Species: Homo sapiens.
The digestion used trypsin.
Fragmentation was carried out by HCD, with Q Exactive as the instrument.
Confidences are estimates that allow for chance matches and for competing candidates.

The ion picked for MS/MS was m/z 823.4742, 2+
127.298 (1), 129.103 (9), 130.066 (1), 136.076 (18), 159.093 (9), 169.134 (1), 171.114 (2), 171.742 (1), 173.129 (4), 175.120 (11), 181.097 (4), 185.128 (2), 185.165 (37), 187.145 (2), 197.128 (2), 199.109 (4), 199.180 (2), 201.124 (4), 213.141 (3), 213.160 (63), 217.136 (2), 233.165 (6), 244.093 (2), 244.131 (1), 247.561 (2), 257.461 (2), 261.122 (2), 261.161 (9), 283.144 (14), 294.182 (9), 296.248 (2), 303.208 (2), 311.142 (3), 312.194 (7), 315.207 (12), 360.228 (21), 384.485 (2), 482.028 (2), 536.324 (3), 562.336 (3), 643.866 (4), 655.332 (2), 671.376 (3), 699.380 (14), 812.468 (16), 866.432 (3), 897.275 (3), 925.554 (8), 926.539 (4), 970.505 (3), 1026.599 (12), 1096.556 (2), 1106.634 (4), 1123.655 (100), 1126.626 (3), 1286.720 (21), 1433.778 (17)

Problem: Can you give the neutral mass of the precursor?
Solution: 1644.934 Da, from (m/z − 1.00728) × 2.

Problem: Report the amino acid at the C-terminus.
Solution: Residue: arginine (R).

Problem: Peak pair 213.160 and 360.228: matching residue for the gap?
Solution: The residue mass of phenylalanine (F) is 147.068, which matches the gap of 147.068.

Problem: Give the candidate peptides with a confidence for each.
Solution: VLFYPTLLYTLFR
Posterior probability: 0.99

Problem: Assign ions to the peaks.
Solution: 175.120 -> y1 +R, 536.324 -> y4 +TLF, 699.380 -> y5 +Y, 812.468 -> y6 +L, 925.554 -> y7 +L, 1026.599 -> y8 +T, 1123.655 -> y9 +P, 562.336 -> y9(2+), 1286.720 -> y10 +Y, 643.866 -> y10(2+), 1433.778 -> y11 +F, 213.160 -> b2 +VL, 360.228 -> b3 +F, 1106.634 -> y9-NH3, 185.165 -> a2, 171.114 -> internal PT-CO, 181.097 -> internal PT-H2O, 199.109 -> internal PT, 233.165 -> internal LF-CO, 261.161 -> internal LF, 283.144 -> internal FY-CO, 294.182 -> internal PTL-H2O, 311.142 -> internal FY, 312.194 -> internal PTL, 136.076 -> immonium Y

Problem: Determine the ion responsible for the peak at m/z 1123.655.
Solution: The peak at m/z 1123.655 is y9: the last 9 residues (PTLLYTLFR), charge 1+.

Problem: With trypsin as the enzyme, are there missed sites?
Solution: Zero.